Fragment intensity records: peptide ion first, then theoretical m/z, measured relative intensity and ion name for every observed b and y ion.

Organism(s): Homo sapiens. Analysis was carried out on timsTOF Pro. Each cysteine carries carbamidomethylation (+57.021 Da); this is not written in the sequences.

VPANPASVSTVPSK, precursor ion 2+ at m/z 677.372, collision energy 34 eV
234.145 : 23 [y2]
268.166 : 17 [b3]
331.198 : 100 [y3]
382.208 : 36 [b4]
430.266 : 20 [y4]
479.261 : 3 [b5]
531.314 : 7 [y5]
550.298 : 3 [b6]
618.346 : 19 [y6]
637.330 : 20 [b7]
717.414 : 18 [y7]
736.399 : 26 [b8]
804.446 : 15 [y8]
875.483 : 15 [y9]
924.479 : 17 [b10]
972.536 : 41 [y10]
1023.547 : 14 [b11]
1086.579 : 13 [y11]
1157.616 : 3 [y12]
1254.669 : 24 [y13]

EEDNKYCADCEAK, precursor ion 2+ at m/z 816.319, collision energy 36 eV
374.119 : 35 [b3]
488.162 : 80 [b4]
507.223 : 72 [y4]
616.257 : 100 [b5]
622.250 : 33 [y5]
693.287 : 49 [y6]
779.321 : 63 [b6]
853.318 : 40 [y7]
1016.381 : 51 [y8]
1485.526 : 54 [b12]

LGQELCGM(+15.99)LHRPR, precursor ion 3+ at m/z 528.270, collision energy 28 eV
299.171 : 50 [b3]
428.214 : 55 [b4]
428.273 : 37 [y3]
441.740 : 100 [y7++]
521.755 : 33 [y8++]
565.332 : 58 [y4]
578.297 : 40 [y9++]
642.819 : 82 [y10++]
678.416 : 30 [y5]
704.845 : 7 [b12++]
706.848 : 23 [y11++]
735.359 : 34 [y12++]
905.386 : 35 [b8]
1018.470 : 14 [b9]

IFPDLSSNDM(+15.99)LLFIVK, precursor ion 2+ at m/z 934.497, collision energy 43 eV
246.181 : 64 [y2]
261.160 : 73 [b2]
359.265 : 54 [y3]
473.239 : 59 [b4]
506.334 : 100 [y4]
586.324 : 27 [b5]
619.418 : 53 [y5]
673.356 : 14 [b6]
879.537 : 73 [y7]
989.457 : 68 [b9]
1195.639 : 53 [y10]
1282.671 : 52 [y11]
1362.661 : 32 [b12]
1395.755 : 25 [y12]
1509.729 : 22 [b13]
1510.782 : 38 [y13]
1607.835 : 27 [y14]

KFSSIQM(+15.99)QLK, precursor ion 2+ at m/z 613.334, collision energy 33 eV
276.171 : 48 [b2]
388.255 : 34 [y3]
450.235 : 79 [b4]
535.291 : 54 [y4]
563.319 : 24 [b5]
663.349 : 85 [y5]
691.377 : 24 [b6]
776.433 : 9 [y6]
838.413 : 29 [b7]
863.466 : 38 [y7]
950.498 : 100 [y8]
1079.555 : 9 [b9]
1097.566 : 38 [y9]

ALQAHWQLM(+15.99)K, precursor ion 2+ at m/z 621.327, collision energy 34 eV
294.148 : 94 [y2]
313.187 : 77 [b3]
384.224 : 17 [b4]
407.232 : 69 [y3]
521.283 : 54 [b5]
535.291 : 28 [y4]
707.362 : 69 [b6]
721.370 : 100 [y5]
835.421 : 62 [b7]
858.429 : 15 [y6]
929.466 : 46 [y7]
948.505 : 14 [b8]
1057.525 : 46 [y8]
1095.540 : 33 [b9]

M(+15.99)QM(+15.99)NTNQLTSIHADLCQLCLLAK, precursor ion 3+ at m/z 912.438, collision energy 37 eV
276.101 : 42 [b2]
331.234 : 52 [y3]
423.137 : 56 [b3]
444.318 : 22 [y4]
537.180 : 24 [b4]
604.349 : 56 [y5]
638.227 : 24 [b5]
716.321 : 47 [b12++]
717.433 : 22 [y6]
721.368 : 35 [y12++]
751.840 : 46 [b13++]
821.426 : 62 [y14++]
845.491 : 22 [y7]
865.895 : 100 [b15++]
871.950 : 37 [y15++]
880.329 : 24 [b7]
928.492 : 46 [y16++]
992.521 : 50 [y17++]
993.413 : 24 [b8]
1049.543 : 65 [y18++]
1066.482 : 10 [b18++]
1100.067 : 59 [y19++]
1157.088 : 24 [y20++]
1230.606 : 24 [y21++]
1304.670 : 10 [y11]
1641.845 : 9 [y14]

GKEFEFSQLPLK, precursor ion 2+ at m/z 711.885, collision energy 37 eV
260.197 : 13 [y2]
315.166 : 68 [b3]
357.250 : 100 [y3]
462.235 : 45 [b4]
470.334 : 27 [y4]
591.277 : 37 [b5]
598.392 : 22 [y5]
685.424 : 73 [y6]
738.346 : 11 [b6]
825.378 : 22 [b7]
832.493 : 63 [y7]
953.436 : 15 [b8]
961.535 : 28 [y8]
1066.520 : 12 [b9]
1108.604 : 15 [y9]
1163.573 : 5 [b10]
1237.646 : 22 [y10]

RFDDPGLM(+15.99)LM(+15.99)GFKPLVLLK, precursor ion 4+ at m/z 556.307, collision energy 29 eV
260.197 : 33 [y2]
304.177 : 37 [b2]
373.281 : 18 [y3]
419.204 : 10 [b3]
472.349 : 19 [y4]
507.839 : 19 [y9++]
531.258 : 10 [b9++]
534.231 : 100 [b4]
581.357 : 26 [y10++]
585.433 : 11 [y5]
631.283 : 26 [b5]
633.286 : 22 [b11++]
637.899 : 32 [y11++]
682.486 : 23 [y6]
688.305 : 66 [b6]
767.959 : 20 [y13++]
801.389 : 13 [b7]
810.581 : 17 [y7]
844.996 : 18 [y15++]
902.509 : 12 [y16++]
925.471 : 12 [b16++]
948.424 : 10 [b8]
957.650 : 14 [y8]
1014.671 : 11 [y9]
1274.791 : 10 [y11]

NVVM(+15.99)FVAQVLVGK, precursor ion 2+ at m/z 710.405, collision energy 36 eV
204.134 : 51 [y2]
214.119 : 47 [b2]
303.203 : 28 [y3]
313.187 : 27 [b3]
416.287 : 33 [y4]
460.222 : 30 [b4]
515.355 : 35 [y5]
607.291 : 14 [b5]
643.414 : 47 [y6]
706.359 : 25 [b6]
714.451 : 100 [y7]
777.396 : 16 [b7]
813.519 : 42 [y8]
905.455 : 45 [b8]
960.588 : 33 [y9]
1004.523 : 6 [b9]
1107.623 : 31 [y10]
1117.607 : 50 [b10]
1206.692 : 20 [y11]

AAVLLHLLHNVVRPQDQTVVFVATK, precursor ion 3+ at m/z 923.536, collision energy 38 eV
242.150 : 56 [b3]
248.160 : 35 [y2]
319.198 : 94 [y3]
355.234 : 83 [b4]
418.266 : 50 [y4]
468.318 : 35 [b5]
565.334 : 83 [y5]
605.377 : 72 [b6]
640.896 : 79 [b12++]
664.403 : 73 [y6]
718.461 : 28 [b7]
718.946 : 95 [b13++]
763.471 : 15 [y7]
889.015 : 95 [b16++]
968.604 : 65 [b9]
969.531 : 51 [y17++]
992.578 : 60 [y9]
1003.568 : 57 [b18++]
1026.073 : 100 [y18++]
1053.103 : 26 [b19++]
1082.615 : 57 [y19++]
1082.647 : 74 [b10]
1102.637 : 98 [b20++]
1151.145 : 12 [y20++]
1176.171 : 70 [b21++]
1207.687 : 13 [y21++]
1261.224 : 71 [b23++]
1264.229 : 28 [y22++]